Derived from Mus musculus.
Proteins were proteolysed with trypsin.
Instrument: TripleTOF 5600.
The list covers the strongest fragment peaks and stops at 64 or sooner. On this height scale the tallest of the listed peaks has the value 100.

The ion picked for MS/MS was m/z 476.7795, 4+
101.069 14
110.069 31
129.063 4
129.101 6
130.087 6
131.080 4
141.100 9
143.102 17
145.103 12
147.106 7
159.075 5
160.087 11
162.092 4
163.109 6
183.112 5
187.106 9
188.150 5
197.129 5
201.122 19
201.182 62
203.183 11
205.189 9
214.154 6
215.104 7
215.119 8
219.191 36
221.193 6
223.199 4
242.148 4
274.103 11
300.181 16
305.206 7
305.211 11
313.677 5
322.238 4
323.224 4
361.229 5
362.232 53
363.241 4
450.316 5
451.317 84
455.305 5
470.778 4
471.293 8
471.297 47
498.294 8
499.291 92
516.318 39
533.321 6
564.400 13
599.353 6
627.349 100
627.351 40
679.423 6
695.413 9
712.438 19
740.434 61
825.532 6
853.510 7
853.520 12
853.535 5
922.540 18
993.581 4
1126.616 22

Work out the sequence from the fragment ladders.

The precursor at m/z 476.7795 with charge 4+ has a neutral mass of 1903.089 Da.

Take water plus a proton (19.018) as the start and read the y series from the C-terminus:
y1 451.317: +432.299 = K(+304.21)
y2 564.400: +113.083 = L/I
y3 679.423: +115.023 = D
What remains between the final y ion and the whole peptide (MH+)? 1224.67 = unidentified residues

Beginning at a proton (1.007), read the b ions from the N-terminus:
b1 362.232: +361.225 = G with the terminal +304.21
b2 499.291: +137.059 = H
b3 627.351: +128.060 = Q
b4 740.434: +113.083 = L/I
b5 853.520: +113.086 = L/I
b? 1126.616: +273.096 = a gap (could be C(+57.02) + L/I, or S + W, in either order)

Given the precursor mass, the b ion at 1126.616 and the y ion at 679.423 break bonds that are 99.06 apart: V

So far the sequence reads [+304.2054]-GHQLL<273.096>VDLK[+304.2054], with masses in place of the unread parts. Leu and Ile weigh the same, so both are written L.

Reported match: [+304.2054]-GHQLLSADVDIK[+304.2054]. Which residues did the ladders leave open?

273.096 Da is SAD, whose residues add up to 273.096.
Whole peptide: calculated 1903.099 Da, measured 1903.089.

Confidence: 99%
Assigned peaks: 499.291 (b2+); 451.317 (y1+); 740.434 (b4+); 362.232 (b1+); 471.297 (a2+); 627.351 (b3+); 110.069 (H immonium); 1126.616 (b8+); 712.438 (a4+); 201.122 (int. LS); 922.540 (b6-H2O+); 101.069 (Q immonium); 564.400 (y2+); 853.520 (b5+); 305.211 (whole tag); 274.103 (int. SAD); 187.106 (int. DV-CO); 215.104 (int. DV); 599.353 (a3+); 679.423 (y3+); 214.154 (int. QL-CO); 159.075 (int. SA); 183.112 (int. LS-H2O); 993.581 (b7-H2O+); 470.778 (b6++); 242.148 (int. QL); 131.080 (int. SA-CO)